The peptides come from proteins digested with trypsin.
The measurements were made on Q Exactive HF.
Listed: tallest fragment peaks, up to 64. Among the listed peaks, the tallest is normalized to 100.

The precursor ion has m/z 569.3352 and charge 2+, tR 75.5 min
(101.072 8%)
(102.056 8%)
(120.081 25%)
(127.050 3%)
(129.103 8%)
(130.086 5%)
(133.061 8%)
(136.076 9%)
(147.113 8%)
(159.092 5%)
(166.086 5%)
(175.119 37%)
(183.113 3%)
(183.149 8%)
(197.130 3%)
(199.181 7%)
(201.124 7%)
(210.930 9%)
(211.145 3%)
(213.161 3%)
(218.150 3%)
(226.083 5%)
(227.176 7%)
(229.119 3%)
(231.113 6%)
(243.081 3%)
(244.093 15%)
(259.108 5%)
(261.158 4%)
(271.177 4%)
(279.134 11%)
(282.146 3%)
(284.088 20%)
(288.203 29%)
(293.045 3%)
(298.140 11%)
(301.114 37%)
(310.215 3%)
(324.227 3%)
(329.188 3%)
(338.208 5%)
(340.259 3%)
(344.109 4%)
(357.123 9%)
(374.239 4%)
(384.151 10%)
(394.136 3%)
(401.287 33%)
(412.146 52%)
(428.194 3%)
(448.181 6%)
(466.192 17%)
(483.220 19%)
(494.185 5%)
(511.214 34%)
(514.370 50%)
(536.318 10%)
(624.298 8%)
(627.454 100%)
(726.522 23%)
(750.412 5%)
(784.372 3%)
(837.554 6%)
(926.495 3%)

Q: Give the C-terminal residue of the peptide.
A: R = arginine.

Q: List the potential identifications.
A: [-17.0265]-QGDQVLLILR
Probability: 99%

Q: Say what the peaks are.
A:
- 175.12: y(1)
- 288.20: y(2)
- 401.29: y(3)
- 514.37: y(4)
- 627.45: y(5)
- 726.52: y(6)
- 284.09: b(3)
- 412.15: b(4)
- 511.21: b(5)
- 624.30: b(6)
- 271.18: y(2)-NH3
- 837.55: y(7)-NH3
- 394.14: b(4)-H2O
- 494.19: b(5)-NH3
- 384.15: a(4)
- 483.22: a(5)
- 199.18: LL-CO internal
- 213.16: VL internal
- 227.18: LL internal
- 244.09: DQ internal
- 301.11: GDQ internal
- 340.26: LLI internal
- 101.07: imm(Q)

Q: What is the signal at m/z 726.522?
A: m/z 726.522: y(6), the last 6 residues (VLLILR), charge 1+.